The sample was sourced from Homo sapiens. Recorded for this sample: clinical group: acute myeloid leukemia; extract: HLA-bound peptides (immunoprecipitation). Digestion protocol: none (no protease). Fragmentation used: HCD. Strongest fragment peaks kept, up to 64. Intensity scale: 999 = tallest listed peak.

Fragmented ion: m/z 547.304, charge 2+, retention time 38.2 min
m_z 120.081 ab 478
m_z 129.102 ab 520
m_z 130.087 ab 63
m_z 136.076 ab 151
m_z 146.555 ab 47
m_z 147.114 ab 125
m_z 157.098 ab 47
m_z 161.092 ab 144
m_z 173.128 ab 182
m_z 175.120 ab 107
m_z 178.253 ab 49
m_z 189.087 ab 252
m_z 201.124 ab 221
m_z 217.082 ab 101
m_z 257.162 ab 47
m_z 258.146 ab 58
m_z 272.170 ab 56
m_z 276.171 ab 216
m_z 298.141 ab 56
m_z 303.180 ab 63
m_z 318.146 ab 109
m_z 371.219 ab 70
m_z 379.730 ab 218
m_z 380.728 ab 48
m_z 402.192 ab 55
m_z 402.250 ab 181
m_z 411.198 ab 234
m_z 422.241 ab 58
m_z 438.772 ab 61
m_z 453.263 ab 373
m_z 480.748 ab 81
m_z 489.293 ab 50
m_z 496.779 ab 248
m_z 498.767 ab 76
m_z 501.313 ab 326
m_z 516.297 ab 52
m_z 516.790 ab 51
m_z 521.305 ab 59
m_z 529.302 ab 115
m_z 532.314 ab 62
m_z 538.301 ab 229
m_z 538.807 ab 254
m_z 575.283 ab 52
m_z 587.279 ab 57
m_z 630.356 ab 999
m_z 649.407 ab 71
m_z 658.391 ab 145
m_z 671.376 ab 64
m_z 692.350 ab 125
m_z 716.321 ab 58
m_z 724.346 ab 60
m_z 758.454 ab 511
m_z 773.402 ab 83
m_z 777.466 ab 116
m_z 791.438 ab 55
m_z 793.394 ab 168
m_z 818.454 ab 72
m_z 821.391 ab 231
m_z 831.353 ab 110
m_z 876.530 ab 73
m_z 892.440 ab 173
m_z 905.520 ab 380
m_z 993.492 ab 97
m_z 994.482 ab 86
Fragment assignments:
175.120 → y1
303.180 → y2
402.250 → y3
501.313 → y4
630.356 → y5
758.454 → y6
379.730 → y6++
905.520 → y7
453.263 → y7++
496.779 → y8++
189.087 → b2
791.438 → b7
371.219 → y6-NH3++
318.146 → b3-H2O
575.283 → b5-H2O
161.092 → a2
538.301 → precursor-H2O++
258.146 → int(KE)
276.171 → int(FK)
120.081 → imm(F)
538.807 → precursor-H2O++ iso1
Assignment: TSFKEVVQR, almost certain
Modified residues: none | Intensity explained: 54% | Bonds covered: 8 of 8 | Taxon: Homo sapiens | Precursor neutral mass: 1092.593 Da | Order not shown by the fragments: none